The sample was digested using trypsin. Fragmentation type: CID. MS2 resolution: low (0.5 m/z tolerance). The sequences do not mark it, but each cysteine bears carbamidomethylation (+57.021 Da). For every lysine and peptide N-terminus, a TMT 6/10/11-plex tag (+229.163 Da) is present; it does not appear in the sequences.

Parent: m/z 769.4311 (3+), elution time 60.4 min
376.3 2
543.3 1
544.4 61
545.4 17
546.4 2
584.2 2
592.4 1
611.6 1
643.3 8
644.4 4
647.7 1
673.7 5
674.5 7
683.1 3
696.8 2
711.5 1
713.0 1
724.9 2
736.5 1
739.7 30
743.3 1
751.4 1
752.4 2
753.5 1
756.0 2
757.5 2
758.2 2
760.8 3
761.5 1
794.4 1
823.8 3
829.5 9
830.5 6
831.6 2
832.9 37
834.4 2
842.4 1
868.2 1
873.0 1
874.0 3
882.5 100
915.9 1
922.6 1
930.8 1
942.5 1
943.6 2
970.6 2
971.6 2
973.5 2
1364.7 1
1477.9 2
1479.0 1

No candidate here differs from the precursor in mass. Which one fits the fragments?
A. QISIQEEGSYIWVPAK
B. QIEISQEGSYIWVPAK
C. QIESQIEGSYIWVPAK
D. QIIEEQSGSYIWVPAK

Result: D, QIIEEQSGSYIWVPAK. b and y ions that find a matching peak: 7 for A, 9 for B, 7 for C and 11 for D.

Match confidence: 99%
Assigned peaks: 544.4 y3, 832.9 b12^2, 739.7 b11^2, 545.4 y3 iso1, 829.5 y5, 643.3 y4, 673.7 b10-18^2, 644.4 y4 iso1, 683.1 b10^2, 376.3 y1, 1477.9 b11, 584.2 b3, 1479.0 b11 iso1